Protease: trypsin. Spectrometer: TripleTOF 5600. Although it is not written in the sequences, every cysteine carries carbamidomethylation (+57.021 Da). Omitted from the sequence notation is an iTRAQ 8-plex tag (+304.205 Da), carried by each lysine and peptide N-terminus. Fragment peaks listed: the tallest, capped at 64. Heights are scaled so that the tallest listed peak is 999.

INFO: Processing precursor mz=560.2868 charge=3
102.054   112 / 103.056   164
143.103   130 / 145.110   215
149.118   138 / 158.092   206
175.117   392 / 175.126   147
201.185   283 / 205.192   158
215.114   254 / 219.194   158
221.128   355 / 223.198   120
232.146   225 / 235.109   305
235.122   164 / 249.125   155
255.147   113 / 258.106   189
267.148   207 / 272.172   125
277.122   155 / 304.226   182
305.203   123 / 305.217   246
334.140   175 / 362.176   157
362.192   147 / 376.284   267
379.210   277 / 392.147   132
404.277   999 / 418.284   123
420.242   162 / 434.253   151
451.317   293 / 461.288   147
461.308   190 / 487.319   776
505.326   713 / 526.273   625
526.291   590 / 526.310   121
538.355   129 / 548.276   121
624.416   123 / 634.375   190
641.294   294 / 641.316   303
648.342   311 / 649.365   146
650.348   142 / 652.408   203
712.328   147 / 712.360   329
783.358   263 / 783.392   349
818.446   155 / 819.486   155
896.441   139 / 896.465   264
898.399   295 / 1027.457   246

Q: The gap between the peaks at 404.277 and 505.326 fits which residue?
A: Observed 101.049, residue mass 101.048, matched to threonine (T).

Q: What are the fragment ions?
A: y1 +R = 175.117 | y3 +FG = 379.210 | y4 +F = 526.273 | y5 +D = 641.294 | y6 +A = 712.328 | y7 +A = 783.392 | y8 +D = 898.399 | y9 +E = 1027.457 | b1 +V = 404.277 | b2 +T = 505.326 | b3 +F = 652.408 | b5 +ED = 896.465 | y1-NH3 = 158.092 | y2-NH3 = 215.114 | y3-NH3 = 362.176 | b2-H2O = 487.319 | b3-H2O = 634.375 | a1 = 376.284 | DAA internal = 258.106 | ADF internal = 334.140 | immonium E = 102.054

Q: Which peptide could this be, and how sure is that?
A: VTFEDAADFFGR [99%]

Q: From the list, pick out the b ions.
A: b1, b2, b3 and b5.

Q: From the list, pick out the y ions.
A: y1, y3, y4, y5, y6, y7, y8 and y9.